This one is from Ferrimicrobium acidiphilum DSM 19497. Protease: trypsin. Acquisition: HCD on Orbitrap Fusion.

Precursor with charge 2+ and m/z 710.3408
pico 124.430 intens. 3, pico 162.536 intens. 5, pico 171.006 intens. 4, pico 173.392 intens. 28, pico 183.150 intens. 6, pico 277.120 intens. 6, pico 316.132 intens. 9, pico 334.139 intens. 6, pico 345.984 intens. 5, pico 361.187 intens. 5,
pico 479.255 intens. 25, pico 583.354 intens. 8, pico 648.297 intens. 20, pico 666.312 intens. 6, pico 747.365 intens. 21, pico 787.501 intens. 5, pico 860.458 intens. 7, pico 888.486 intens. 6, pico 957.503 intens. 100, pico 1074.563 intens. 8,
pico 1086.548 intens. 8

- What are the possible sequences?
  EGFEPIVATDGQ[+0.9840]R [probable, 95%]

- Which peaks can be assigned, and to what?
  int(FE) 277.120 | b3-H2O 316.132 | b3 334.139 | y3 361.187 | y9++ 479.255 | y6 648.297 | y7 747.365 | y9 957.503 | y10 1086.548